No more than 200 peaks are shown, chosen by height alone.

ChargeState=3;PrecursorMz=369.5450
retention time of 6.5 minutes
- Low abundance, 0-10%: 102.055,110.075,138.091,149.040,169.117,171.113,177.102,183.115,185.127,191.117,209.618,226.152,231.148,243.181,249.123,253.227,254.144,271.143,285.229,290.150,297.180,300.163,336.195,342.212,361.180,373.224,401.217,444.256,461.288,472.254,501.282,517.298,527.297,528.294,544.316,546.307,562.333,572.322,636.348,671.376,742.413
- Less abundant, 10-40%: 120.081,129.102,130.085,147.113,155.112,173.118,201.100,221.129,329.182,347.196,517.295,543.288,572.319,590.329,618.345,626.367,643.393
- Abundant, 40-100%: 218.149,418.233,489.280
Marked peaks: 147.11 y1 +K; 218.15 y2 +A; 347.20 y3 +E; 418.23 y4 +A; 209.62 y4++; 517.30 y5 +V; 618.35 y6 +T; 254.14 y8+++ +AA; 489.28 b5; 590.33 b6 +T; 129.10 y1-H2O; 130.09 y1-NH3; 329.18 y3-H2O; 183.12 b2-NH3; 401.22 b4-NH3; 472.25 b5-NH3; 572.32 b6-H2O; 336.20 b7-H2O++; 461.29 a5; 562.33 a6; 171.11 internal-VA; 290.15 internal-AFA; 102.06 immonium E; 120.08 immonium F
Best hit: KAFAATVAEAK - 99%
Modifications: none
Monoisotopic mass: 1105.6132 Da
Precursor error: +0.0 ppm
Matched intensity: 64%
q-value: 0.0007

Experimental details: Proteolysis: trypsin.